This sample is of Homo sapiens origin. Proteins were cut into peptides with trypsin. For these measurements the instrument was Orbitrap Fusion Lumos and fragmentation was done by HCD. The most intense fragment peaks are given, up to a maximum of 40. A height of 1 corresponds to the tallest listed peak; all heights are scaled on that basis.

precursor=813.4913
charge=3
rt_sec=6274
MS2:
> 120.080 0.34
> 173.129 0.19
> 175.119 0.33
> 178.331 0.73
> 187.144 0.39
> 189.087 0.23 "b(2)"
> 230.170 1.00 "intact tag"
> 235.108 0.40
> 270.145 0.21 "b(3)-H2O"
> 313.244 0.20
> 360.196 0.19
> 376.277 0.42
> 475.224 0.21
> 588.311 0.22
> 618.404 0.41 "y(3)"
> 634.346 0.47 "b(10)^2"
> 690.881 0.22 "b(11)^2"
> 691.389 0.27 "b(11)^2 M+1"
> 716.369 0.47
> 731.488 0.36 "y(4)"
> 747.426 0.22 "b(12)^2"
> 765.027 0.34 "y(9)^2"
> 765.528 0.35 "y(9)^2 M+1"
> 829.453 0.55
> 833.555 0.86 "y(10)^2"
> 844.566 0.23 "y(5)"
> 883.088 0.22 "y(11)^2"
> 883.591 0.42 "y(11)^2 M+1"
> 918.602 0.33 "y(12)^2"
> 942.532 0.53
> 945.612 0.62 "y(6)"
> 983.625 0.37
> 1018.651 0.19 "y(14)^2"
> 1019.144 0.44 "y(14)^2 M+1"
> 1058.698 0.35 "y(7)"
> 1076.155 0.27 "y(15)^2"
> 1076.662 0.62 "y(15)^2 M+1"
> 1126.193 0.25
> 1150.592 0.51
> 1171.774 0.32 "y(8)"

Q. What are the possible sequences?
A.
1. STVDAEAVHK[+229.1629]LLTLIK[+229.1629]EL	0.99

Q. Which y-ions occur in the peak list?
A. y3, y4, y5, y6, y7, y8, y9, y10, y11, y12, y14 and y15.

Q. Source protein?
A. DNA mismatch repair protein Msh6 (MSH6, P52701), residues 1343 to 1360.